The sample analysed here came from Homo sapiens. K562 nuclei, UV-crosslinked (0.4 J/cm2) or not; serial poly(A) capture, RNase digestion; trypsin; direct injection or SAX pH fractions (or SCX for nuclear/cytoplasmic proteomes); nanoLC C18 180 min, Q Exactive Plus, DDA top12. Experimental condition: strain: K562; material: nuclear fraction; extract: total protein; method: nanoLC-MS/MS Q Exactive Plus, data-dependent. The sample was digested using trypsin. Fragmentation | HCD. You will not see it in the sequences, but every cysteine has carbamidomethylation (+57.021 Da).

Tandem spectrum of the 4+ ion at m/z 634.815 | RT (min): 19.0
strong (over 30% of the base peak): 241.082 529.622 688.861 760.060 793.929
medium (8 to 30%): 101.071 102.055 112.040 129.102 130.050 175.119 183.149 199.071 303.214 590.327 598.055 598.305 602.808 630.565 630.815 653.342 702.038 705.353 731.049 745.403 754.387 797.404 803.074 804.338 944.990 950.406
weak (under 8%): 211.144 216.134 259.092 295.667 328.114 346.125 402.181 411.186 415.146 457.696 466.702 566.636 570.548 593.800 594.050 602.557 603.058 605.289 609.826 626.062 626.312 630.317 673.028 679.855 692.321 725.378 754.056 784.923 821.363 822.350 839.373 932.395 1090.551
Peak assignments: 175.12 [y1 +R], 303.21 [y2 +K], 590.33 [y5 +GTE], 295.67 [y5^2], 705.35 [y6 +D], 1090.55 [y9 +QEK], 609.83 [y10^2 +K], 653.34 [y11^2 +S], 688.86 [y12^2 +A], 745.40 [y13^2 +L], 793.93 [y14^2 +P], 529.62 [y14^3], 944.99 [y17^2 +SSQ], 673.03 [y18^3 +K], 702.04 [y19^3 +S], 731.05 [y20^3 +S], 760.06 [y21^3 +S], 803.07 [y22^3 +E], 602.56 [y22^4], 130.05 [b1 +(ac)-S], 259.09 [b2 +E], 346.13 [b3 +S], 822.35 [b8], 950.41 [b9 +Q], 679.86 [y12-H2O^2], 784.92 [y14-H2O^2], 241.08 [b2-H2O], 328.11 [b3-H2O], 415.15 [b4-H2O], 804.34 [b8-H2O], 932.40 [b9-H2O], 466.70 [b9-H2O^2], 102.06 [a1], 630.57 [precursor-NH3^4], 183.15 [internal PL-CO], 211.14 [internal PL], 216.13 [internal SK], 101.07 [Q immonium], 602.81 [y22^4 13C], 603.06 [y22^4 13C2], 630.82 [precursor-NH3^4 13C]
Interpretation: (ac)-SESSSKSSQPLASKQEKDGTEKR
Confidence in the match: 0.99
Not ruled out: none
PTMs: acetylation on the N-terminus | Formula: C102H174N32O43 | Taxon: Homo sapiens | Measured neutral mass: 2535.231 Da